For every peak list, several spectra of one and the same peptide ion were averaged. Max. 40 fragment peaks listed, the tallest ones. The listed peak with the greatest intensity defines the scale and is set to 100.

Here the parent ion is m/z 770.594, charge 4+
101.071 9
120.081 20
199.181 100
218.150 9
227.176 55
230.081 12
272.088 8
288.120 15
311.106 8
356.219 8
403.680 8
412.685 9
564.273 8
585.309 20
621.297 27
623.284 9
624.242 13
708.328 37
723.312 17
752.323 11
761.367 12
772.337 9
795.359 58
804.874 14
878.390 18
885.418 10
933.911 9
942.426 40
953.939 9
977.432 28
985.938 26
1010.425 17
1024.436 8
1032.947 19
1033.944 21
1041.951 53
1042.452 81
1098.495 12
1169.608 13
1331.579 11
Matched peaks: immonium Q = 101.07 | y2+ = 218.15 | internal TAD = 288.12 | b2+ = 311.11 | b5+ = 624.24 | b6+ = 723.31 | y7+ = 772.34 | y14++ = 804.87 | y15++ = 878.39 | y8+ = 885.42 | y16-NH3++ = 933.91 | y16++ = 942.43 | y17-CH4SO++ = 953.94 | y17-NH3++ = 977.43 | y17++ = 985.94 | b9+ = 1010.43
Candidate: YM[Oxidation]QGQVTADVSQM[Oxidation]TEDQHLLAAHC[Carbamidomethyl]DAK [strong]
Mods: oxidation on M2, oxidation on M13 and carbamidomethylation on C24 | Calculated mass: 3078.3481 Da

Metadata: Source species: Escherichia coli. MS/MS fragmentation: HCD.